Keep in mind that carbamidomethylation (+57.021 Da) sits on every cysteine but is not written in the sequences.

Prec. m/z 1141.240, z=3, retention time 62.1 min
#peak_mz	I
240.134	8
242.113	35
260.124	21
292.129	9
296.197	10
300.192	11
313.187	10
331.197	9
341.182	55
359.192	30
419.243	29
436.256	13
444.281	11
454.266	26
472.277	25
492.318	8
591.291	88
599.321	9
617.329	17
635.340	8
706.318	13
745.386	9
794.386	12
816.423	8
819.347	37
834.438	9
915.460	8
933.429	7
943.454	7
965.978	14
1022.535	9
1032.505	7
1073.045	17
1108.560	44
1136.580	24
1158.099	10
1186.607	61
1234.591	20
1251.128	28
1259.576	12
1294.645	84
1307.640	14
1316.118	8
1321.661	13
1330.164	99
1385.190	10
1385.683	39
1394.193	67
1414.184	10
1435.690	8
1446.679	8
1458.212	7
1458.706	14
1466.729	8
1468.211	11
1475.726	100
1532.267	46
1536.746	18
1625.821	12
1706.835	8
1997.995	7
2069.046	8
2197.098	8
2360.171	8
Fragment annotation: {"b3-H2O": 242.113, "b3": 260.124, "internal YQ": 292.129, "internal SVL": 300.192, "a4": 331.197, "b4-H2O": 341.182, "b4": 359.192, "y3": 419.243, "a5": 444.281, "b5-H2O": 454.266, "b5": 472.277, "y5": 591.291, "b6-H2O": 617.329, "b6": 635.340, "y6": 706.318, "b7-H2O": 745.386, "b8-H2O": 816.423, "y7-H2O": 819.347, "b8": 834.438, "y16²⁺": 915.460, "y17²⁺": 965.978, "b10-H2O": 1032.505, "y19²⁺": 1073.045, "y20²⁺": 1108.560, "y21²⁺": 1158.099, "y22²⁺": 1186.607, "y11": 1234.591, "y23²⁺": 1251.128, "y24²⁺": 1294.645, "y25-NH3²⁺": 1321.661, "y25²⁺": 1330.164, "y26-H2O²⁺": 1385.190, "y26-NH3²⁺": 1385.683, "y26²⁺": 1394.193, "y13": 1446.679, "y27-H2O²⁺": 1466.729, "y27²⁺": 1475.726, "y28²⁺": 1532.267}
Interpretation: TASVLYQASEGVATLTLNRPDVLNAMN[Deamidated]GDLMR (confident, 99%)
Mods: deamidation on N27 | Explained intensity: 81% | Source protein: 2-(1,2-epoxy-1,2-dihydrophenyl)acetyl-CoA isomerase (H16_A3593, Q0K5S0) | Residues: 2-33 | Order not fixed by the main ion series: T1-S3, T14-L15, L17-R19, P20-D21, V22-M26, G28-D29, L30-R32

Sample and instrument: Organism(s): Cupriavidus necator H16. Sample details: strain: H16 (DSM 428); genome: GCA_000009285.2; material: whole cells; setting: chemostat steady state; medium: minimal medium, ammonium limitation (fructose carbon source); dilution rate: 0.20 per hour. Cleavage enzyme: trypsin. Instrument: Q Exactive HF; fragmentation: HCD.